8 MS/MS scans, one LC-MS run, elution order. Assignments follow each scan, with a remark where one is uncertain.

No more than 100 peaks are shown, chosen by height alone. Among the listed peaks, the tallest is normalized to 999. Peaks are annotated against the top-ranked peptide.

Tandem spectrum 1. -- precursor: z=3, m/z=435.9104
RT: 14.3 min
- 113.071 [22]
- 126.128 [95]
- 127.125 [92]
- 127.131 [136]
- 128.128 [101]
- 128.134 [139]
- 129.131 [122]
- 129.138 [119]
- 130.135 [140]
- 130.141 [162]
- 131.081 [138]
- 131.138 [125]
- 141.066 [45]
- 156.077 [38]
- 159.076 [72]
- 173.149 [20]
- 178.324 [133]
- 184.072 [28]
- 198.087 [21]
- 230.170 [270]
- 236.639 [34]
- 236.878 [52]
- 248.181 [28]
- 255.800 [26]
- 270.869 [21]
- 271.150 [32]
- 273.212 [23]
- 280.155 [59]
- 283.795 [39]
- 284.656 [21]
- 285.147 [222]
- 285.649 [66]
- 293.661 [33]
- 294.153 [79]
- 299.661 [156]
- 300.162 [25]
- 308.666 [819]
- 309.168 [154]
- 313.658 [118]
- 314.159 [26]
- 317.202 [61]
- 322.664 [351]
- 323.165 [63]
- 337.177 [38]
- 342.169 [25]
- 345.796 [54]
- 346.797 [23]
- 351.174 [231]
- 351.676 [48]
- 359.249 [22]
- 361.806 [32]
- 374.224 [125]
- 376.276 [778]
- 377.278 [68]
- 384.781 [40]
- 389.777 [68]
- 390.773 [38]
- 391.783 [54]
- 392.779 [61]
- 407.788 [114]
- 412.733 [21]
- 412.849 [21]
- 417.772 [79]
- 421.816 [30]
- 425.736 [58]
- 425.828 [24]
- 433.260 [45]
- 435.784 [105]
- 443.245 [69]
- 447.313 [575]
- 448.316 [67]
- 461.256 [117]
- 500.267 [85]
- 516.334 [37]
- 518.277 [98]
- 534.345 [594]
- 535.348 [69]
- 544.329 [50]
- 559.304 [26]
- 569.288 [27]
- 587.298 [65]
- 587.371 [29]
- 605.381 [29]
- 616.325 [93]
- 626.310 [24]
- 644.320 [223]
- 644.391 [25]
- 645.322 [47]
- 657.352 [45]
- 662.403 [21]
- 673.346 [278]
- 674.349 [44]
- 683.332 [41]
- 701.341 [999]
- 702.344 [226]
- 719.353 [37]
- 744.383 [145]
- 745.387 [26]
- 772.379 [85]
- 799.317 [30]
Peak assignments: no assignments
Candidate: none found
Measured neutral mass: 1304.709 Da

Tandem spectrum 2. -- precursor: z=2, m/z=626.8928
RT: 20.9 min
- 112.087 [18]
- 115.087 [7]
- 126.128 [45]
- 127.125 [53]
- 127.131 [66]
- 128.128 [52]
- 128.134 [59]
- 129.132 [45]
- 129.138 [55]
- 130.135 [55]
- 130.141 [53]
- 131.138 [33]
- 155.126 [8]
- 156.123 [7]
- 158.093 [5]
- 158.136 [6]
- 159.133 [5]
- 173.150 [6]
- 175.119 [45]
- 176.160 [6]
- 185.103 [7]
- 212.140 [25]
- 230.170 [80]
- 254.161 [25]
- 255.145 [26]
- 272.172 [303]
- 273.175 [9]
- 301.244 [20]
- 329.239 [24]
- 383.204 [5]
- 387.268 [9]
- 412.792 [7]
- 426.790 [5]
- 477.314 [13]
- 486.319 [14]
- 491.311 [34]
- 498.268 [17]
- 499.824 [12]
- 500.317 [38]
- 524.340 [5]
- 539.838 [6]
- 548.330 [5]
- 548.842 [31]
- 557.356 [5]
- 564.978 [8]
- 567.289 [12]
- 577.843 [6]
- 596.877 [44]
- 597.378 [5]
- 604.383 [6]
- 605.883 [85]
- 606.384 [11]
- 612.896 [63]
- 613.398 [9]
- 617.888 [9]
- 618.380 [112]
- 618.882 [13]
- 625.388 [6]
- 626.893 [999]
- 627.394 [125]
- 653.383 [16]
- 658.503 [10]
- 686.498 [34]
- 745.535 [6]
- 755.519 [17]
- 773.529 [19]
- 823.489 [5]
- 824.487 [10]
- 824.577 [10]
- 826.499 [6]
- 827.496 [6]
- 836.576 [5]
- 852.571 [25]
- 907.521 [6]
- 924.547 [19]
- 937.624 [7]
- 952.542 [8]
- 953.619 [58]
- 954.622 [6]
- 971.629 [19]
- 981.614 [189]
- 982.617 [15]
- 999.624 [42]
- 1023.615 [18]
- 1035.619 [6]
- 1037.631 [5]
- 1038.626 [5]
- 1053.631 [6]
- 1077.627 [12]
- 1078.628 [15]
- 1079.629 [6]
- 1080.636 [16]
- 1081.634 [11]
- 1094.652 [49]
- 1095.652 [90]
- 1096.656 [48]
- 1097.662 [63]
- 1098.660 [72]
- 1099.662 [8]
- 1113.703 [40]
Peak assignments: no assignments
Candidate: no peptide assigned
Measured neutral mass: 1251.771 Da

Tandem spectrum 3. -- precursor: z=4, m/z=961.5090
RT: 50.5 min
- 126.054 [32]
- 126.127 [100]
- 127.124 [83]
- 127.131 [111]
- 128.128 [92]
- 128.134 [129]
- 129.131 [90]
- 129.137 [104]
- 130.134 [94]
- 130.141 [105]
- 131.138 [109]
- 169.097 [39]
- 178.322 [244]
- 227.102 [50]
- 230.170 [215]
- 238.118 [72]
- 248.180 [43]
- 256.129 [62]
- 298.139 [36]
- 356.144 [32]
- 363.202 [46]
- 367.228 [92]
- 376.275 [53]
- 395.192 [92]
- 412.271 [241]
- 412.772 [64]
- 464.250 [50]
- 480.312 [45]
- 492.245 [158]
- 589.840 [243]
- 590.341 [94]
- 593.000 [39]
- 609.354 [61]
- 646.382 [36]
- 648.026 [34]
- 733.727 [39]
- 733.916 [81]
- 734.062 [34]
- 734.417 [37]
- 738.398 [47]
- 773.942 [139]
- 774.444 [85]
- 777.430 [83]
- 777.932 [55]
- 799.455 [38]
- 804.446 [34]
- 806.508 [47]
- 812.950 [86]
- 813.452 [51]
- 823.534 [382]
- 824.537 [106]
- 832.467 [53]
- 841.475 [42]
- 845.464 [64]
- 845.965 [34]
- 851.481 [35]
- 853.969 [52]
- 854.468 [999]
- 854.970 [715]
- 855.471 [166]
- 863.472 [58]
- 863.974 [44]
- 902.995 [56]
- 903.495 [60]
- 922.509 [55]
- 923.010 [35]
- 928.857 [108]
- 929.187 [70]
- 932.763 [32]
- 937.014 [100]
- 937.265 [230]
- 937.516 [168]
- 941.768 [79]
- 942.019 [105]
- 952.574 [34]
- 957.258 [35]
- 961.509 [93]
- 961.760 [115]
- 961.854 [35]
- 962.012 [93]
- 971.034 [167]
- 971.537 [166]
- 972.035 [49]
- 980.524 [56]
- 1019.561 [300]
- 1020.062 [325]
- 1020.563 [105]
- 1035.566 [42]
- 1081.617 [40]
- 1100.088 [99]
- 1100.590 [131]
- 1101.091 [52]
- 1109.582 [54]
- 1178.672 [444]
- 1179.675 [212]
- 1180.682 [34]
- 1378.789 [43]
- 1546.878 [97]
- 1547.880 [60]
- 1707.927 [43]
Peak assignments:
- y5, 823.534
- y5++, 412.271
- y6, 952.574
- y7, 1081.617
- y8, 1178.672
- y8++, 589.840
- y9++, 646.382
- b1, 367.228
- b2, 480.312
- b3, 609.354
- b4, 738.398
- b5, 851.481
- b6, 980.524
- b8++, 733.916
- b9++, 777.430
- b10++, 812.950
- b11++, 863.472
- y5-NH3, 806.508
- b11-H2O, 1707.927
- b11-H2O++, 854.468
- b12-H2O++, 902.995
- b15-H2O++, 1035.566
- b16-H2O++, 1100.088
- precursor-H3PO4++++, 937.014
- precursor-NH3++++, 957.258
- precursor++++, 961.509
- int(PA), 169.097
- int(EP), 227.102
- int(PAE), 298.139
- int(PQ(deam)E), 356.144
- int(PPPA), 363.202
- int(PPAE), 395.192
- int(PPPAE), 492.245
- whole tag, 230.170
- reporter, 126.127
- reporter, 127.124
- reporter, 127.131
- reporter, 128.128
- reporter, 128.134
- reporter, 129.131
- reporter, 129.137
- reporter, 130.134
- reporter, 130.141
- reporter, 131.138
- y5++ isotope, 412.772
- y8++ isotope, 590.341
- b8++ isotope, 734.417
- b9++ isotope, 777.932
- b10++ isotope, 813.452
- y5 isotope, 824.537
- b11-H2O++ isotope, 854.970
- b11-H2O++ 2nd isotope, 855.471
- b11++ isotope, 863.974
- b12-H2O++ isotope, 903.495
- precursor-H3PO4++++ isotope, 937.265
- precursor-H3PO4++++ 2nd isotope, 937.516
- precursor++++ isotope, 961.760
- precursor++++ 2nd isotope, 962.012
- b16-H2O++ isotope, 1100.590
- b16-H2O++ 2nd isotope, 1101.091
- y8 isotope, 1179.675
- y8 2nd isotope, 1180.682
Candidate: (tmt)-HLEELEEK(tmt)SATPPPAEPAS(ph)LPQ(deam)EPPK(tmt)PR
P(correct): 90%
Bond coverage: 15 of 27
Measured neutral mass: 3842.007 Da
Residues whose order the peaks leave open: E7-K8, P12-S19, P24-R28

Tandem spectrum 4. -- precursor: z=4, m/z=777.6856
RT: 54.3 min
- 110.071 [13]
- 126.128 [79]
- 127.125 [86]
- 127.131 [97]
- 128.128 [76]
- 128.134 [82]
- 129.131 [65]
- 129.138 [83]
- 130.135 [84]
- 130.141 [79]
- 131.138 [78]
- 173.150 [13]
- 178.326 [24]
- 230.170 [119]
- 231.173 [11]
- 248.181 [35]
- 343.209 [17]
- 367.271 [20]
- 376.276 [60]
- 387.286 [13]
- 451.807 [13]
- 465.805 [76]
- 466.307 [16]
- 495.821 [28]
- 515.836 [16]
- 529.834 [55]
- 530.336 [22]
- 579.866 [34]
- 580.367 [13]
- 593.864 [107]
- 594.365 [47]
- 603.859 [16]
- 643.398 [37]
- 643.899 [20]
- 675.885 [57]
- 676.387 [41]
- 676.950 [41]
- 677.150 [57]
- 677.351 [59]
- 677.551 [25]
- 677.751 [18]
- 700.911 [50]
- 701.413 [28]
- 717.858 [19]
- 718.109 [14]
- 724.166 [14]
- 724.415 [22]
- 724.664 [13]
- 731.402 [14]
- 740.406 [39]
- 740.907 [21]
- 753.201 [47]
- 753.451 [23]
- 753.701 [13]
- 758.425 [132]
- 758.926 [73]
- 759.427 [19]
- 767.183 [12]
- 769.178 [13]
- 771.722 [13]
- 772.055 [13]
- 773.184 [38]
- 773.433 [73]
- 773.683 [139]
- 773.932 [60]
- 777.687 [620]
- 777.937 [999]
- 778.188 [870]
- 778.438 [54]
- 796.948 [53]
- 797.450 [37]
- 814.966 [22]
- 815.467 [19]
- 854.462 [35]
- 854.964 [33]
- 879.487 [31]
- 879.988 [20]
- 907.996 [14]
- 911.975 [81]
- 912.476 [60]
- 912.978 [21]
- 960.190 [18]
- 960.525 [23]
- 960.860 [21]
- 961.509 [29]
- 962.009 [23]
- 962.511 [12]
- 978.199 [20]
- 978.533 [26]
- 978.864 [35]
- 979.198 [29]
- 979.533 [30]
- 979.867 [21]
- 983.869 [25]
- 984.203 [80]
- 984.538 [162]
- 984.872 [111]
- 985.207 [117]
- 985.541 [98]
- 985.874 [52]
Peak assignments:
- y1, 376.276
- y2++, 367.271
- y4++, 495.821
- y6++, 603.859
- y8++, 675.885
- y9++, 740.406
- y10++, 796.948
- y11++, 854.462
- y12++, 911.975
- y13++, 961.509
- b4++, 465.805
- b5++, 529.834
- b6++, 593.864
- b7++, 643.398
- b8++, 700.911
- b9++, 758.425
- b10++, 814.966
- b11++, 879.487
- b12++, 907.996
- y9-H2O++, 731.402
- precursor-H2O++++, 773.184
- precursor-NH3++++, 773.433
- precursor++++, 777.687
- whole tag, 230.170
- reporter, 126.128
- reporter, 127.125
- reporter, 127.131
- reporter, 128.128
- reporter, 128.134
- reporter, 129.131
- reporter, 129.138
- reporter, 130.135
- reporter, 130.141
- reporter, 131.138
- whole tag isotope, 231.173
- b4++ isotope, 466.307
- b5++ isotope, 530.336
- b6++ isotope, 594.365
- b7++ isotope, 643.899
- y8++ isotope, 676.387
- b8++ isotope, 701.413
- y9++ isotope, 740.907
- b9++ isotope, 758.926
- b9++ 2nd isotope, 759.427
- precursor-NH3++++ isotope, 773.683
- precursor-NH3++++ 2nd isotope, 773.932
- precursor++++ isotope, 777.937
- precursor++++ 2nd isotope, 778.188
- precursor++++ 3rd isotope, 778.438
- y10++ isotope, 797.450
- b10++ isotope, 815.467
- y11++ isotope, 854.964
- b11++ isotope, 879.988
- y12++ isotope, 912.476
- y12++ 2nd isotope, 912.978
- y13++ isotope, 962.009
- y13++ 2nd isotope, 962.511
Candidate: (tmt)-TK(tmt)LEQQVDDLEGSSEQEK(tmt)K(tmt)
P(correct): 75%
Other candidates: another sequence or form (prob. 25%)
Measured neutral mass: 3106.713 Da

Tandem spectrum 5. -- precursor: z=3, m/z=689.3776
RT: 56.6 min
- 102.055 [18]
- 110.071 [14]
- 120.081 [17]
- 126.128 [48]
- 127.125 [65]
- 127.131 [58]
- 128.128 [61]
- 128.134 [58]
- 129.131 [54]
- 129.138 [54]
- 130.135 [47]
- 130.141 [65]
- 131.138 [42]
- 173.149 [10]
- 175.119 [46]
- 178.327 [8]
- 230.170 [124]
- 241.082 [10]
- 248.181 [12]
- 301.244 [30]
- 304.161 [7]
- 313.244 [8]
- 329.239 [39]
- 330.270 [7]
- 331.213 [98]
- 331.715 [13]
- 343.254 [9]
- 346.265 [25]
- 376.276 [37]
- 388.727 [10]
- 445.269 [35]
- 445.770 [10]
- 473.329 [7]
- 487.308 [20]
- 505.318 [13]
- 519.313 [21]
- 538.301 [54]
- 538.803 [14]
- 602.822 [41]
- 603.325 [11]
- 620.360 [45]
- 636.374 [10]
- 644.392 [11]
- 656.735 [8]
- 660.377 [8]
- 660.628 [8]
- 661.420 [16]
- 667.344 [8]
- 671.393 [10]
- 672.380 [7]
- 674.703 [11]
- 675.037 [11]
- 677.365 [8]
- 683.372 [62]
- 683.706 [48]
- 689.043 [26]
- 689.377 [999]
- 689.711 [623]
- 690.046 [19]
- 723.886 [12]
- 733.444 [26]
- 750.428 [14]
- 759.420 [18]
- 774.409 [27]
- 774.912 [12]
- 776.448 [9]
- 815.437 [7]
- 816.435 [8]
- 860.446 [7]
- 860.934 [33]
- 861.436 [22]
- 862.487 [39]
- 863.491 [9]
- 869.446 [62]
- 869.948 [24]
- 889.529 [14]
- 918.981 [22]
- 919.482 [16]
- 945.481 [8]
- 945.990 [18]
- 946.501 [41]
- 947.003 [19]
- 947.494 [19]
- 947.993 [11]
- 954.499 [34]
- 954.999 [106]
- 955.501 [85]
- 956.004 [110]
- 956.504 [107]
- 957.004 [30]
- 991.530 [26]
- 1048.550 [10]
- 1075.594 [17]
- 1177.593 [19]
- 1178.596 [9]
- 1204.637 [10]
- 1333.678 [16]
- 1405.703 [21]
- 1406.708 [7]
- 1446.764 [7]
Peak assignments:
- y1, 175.119
- y2, 304.161
- y3, 661.420
- y3++, 331.213
- y4, 776.448
- y4++, 388.727
- y5, 889.529
- y5++, 445.269
- y7, 1075.594
- y7++, 538.301
- y8, 1204.637
- y8++, 602.822
- y9, 1333.678
- y9++, 667.344
- y10, 1446.764
- y10++, 723.886
- y11++, 774.409
- y12++, 869.446
- b1, 329.239
- b2, 519.313
- b3, 620.360
- b4, 733.444
- b5, 862.487
- b6, 991.530
- b7, 1048.550
- b8, 1177.593
- b10, 1405.703
- b12++, 946.501
- y3-NH3, 644.392
- y4-NH3, 759.420
- y12-H2O++, 860.446
- y12-NH3++, 860.934
- a1, 301.244
- precursor-H2O+++, 683.372
- precursor+++, 689.377
- int(K(tmt)E), 487.308
- immonium E, 102.055
- whole tag, 230.170
- reporter, 126.128
- reporter, 127.125
- reporter, 127.131
- reporter, 128.128
- reporter, 128.134
- reporter, 129.131
- reporter, 129.138
- reporter, 130.135
- reporter, 130.141
- reporter, 131.138
- y3++ isotope, 331.715
- y5++ isotope, 445.770
- y7++ isotope, 538.803
- y8++ isotope, 603.325
- precursor-H2O+++ isotope, 683.706
- precursor+++ isotope, 689.711
- precursor+++ 2nd isotope, 690.046
- y11++ isotope, 774.912
- y12-NH3++ isotope, 861.436
- b5 isotope, 863.491
- y12++ isotope, 869.948
- b12++ isotope, 947.003
- b8 isotope, 1178.596
- b10 isotope, 1406.708
Candidate: (tmt)-VW(kyn)TIEEGELDK(tmt)ER
P(correct): 90%
Bond coverage: 12 of 12
Measured neutral mass: 2065.111 Da
Residues whose order the peaks leave open: none

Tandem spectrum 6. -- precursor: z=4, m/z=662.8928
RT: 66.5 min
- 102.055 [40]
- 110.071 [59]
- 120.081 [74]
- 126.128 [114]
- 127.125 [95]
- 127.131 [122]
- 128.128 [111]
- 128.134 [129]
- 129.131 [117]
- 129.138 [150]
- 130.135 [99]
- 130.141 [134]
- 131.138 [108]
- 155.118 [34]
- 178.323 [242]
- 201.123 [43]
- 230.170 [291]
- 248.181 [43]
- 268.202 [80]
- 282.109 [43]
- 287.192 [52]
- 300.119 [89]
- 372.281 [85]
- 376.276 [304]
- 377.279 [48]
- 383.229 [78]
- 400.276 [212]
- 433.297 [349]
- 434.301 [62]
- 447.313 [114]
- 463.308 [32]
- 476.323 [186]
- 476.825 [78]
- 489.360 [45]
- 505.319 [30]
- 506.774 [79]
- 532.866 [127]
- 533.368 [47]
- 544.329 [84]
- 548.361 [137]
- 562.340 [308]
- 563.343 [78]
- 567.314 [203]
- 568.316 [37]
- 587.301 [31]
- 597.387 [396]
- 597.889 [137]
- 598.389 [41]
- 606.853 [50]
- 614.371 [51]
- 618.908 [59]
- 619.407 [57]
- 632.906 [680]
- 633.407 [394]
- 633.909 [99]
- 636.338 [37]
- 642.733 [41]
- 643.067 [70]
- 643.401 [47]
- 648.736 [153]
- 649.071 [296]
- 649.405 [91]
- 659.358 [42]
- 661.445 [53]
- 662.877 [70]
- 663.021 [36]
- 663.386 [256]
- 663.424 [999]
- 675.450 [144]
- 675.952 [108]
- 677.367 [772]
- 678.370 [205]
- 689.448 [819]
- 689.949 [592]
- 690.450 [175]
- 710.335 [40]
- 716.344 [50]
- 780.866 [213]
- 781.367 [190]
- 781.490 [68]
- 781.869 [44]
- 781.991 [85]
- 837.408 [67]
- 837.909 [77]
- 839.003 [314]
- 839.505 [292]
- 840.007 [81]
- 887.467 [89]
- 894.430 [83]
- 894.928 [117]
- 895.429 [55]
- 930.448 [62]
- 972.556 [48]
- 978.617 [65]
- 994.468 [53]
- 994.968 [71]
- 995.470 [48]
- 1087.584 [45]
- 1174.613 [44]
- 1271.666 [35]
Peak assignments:
- y1, 376.276
- y2, 433.297
- y3, 562.340
- y4, 677.367
- y7, 972.556
- y8, 1087.584
- y9, 1174.613
- y10, 1271.666
- y10++, 636.338
- b1, 287.192
- b2, 400.276
- b5++, 476.323
- b6++, 532.866
- b7++, 597.387
- b8++, 632.906
- b9++, 689.448
- b11++, 781.490
- b12++, 839.003
- y3-H2O, 544.329
- y4-H2O, 659.358
- a2, 372.281
- int(PSD-H2O), 282.109
- int(PSD), 300.119
- immonium E, 102.055
- whole tag, 230.170
- reporter, 126.128
- reporter, 127.125
- reporter, 127.131
- reporter, 128.128
- reporter, 128.134
- reporter, 129.131
- reporter, 129.138
- reporter, 130.135
- reporter, 130.141
- reporter, 131.138
- y1 isotope, 377.279
- y2 isotope, 434.301
- b5++ isotope, 476.825
- b6++ isotope, 533.368
- y3 isotope, 563.343
- b7++ isotope, 597.889
- b7++ 2nd isotope, 598.389
- b8++ isotope, 633.407
- b8++ 2nd isotope, 633.909
- y4 isotope, 678.370
- b9++ isotope, 689.949
- b9++ 2nd isotope, 690.450
- b11++ isotope, 781.991
- b12++ isotope, 839.505
- b12++ 2nd isotope, 840.007
Candidate: (tmt)-GIPPK(tmt)IEALPSDIS(-h2o)IDEGK(tmt)
P(correct): 85%
Other candidates: another sequence or form (prob. 15%)
Bond coverage: 14 of 18
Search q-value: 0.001
Measured neutral mass: 2647.542 Da
Residues whose order the peaks leave open: P3-K5, I13-I15

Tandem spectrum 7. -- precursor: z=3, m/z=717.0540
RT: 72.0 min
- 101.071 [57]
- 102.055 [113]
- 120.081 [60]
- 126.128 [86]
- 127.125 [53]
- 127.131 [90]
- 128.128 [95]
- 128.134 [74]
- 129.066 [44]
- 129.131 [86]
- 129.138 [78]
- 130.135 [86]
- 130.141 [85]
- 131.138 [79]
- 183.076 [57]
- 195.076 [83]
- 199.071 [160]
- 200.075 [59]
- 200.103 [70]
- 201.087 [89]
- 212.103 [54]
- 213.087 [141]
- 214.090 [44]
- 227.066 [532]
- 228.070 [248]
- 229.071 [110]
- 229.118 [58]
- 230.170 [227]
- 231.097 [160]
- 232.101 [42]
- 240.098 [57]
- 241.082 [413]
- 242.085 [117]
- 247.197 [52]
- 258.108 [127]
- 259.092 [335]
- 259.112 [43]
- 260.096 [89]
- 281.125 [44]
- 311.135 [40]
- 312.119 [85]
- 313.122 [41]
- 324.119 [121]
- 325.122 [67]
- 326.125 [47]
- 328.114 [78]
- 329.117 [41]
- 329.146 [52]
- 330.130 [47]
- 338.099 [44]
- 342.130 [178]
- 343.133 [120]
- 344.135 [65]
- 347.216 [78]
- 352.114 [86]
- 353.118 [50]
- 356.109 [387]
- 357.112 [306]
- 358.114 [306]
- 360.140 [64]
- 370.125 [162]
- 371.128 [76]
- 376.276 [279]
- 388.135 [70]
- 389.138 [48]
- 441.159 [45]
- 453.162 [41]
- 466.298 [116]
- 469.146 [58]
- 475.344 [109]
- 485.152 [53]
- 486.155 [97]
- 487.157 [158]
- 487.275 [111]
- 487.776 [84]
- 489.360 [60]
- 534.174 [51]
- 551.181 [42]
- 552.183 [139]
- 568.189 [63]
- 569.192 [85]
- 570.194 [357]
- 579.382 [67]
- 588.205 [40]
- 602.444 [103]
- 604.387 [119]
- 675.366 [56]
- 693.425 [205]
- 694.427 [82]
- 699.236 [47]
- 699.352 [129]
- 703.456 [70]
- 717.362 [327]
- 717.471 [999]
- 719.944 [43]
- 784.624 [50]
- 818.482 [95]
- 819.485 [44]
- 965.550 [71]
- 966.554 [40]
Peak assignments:
- y1, 376.276
- y2, 475.344
- y3, 604.387
- y4, 703.456
- y5, 818.482
- y6, 965.550
- b2, 466.298
- b3, 579.382
- b4, 693.425
- b4++, 347.216
- b7-H3PO4++, 487.275
- immonium F, 120.081
- whole tag, 230.170
- reporter, 126.128
- reporter, 127.125
- reporter, 127.131
- reporter, 128.128
- reporter, 128.134
- reporter, 129.131
- reporter, 129.138
- reporter, 130.135
- reporter, 130.141
- reporter, 131.138
- b7-H3PO4++ isotope, 487.776
- b4 isotope, 694.427
- y5 isotope, 819.485
- y6 isotope, 966.554
Candidate: (tmt)-VHINPNS(ph)LFDVQ(deam)VK(tmt)
P(correct): 90%
Bond coverage: 9 of 13
Measured neutral mass: 2148.140 Da
Residues whose order the peaks leave open: V1-H2, P5-L8

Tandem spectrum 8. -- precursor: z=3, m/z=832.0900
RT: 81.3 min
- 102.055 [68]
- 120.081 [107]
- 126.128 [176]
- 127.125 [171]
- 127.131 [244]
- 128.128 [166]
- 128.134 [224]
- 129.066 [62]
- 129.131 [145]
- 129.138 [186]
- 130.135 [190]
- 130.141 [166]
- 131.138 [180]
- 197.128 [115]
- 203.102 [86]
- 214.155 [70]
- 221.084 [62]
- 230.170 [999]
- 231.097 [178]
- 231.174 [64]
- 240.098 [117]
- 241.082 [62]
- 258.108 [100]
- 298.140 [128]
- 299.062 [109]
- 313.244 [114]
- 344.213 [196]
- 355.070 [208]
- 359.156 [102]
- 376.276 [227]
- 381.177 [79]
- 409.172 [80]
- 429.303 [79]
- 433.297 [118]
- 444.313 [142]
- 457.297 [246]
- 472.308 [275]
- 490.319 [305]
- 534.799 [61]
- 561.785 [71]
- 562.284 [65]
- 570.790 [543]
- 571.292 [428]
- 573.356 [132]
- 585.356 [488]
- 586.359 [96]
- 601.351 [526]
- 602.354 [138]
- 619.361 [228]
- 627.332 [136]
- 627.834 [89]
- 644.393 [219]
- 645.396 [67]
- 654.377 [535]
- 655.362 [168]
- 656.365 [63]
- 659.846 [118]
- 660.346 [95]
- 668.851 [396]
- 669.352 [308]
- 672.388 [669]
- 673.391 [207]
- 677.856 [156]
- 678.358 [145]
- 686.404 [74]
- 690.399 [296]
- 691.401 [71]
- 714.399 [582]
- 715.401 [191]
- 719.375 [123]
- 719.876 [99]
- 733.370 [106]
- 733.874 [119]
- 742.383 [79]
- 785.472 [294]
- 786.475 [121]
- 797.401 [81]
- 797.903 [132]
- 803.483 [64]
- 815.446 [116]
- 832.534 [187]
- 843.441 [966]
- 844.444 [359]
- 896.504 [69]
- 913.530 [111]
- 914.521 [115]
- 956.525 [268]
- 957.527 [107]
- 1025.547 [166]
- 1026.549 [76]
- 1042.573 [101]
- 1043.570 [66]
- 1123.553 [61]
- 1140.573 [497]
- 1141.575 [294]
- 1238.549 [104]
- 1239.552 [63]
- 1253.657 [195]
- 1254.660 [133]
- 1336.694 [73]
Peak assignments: no assignments
Candidate: unassigned
Measured neutral mass: 2493.248 Da

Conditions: Source species: Mus musculus. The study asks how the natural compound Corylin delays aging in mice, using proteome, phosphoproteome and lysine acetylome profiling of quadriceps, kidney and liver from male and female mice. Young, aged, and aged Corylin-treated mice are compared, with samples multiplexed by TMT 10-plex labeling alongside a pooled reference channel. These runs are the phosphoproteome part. Recorded for this sample: strain: C57BL/6J; material: quadriceps muscle; extract: TiO2 phosphopeptide enrichment (acetyl-lysine flow-through); sex: male; mixed groups: young, aged, aged + Corylin, pooled reference. The sample was digested using trypsin. MS used: Orbitrap Fusion Lumos.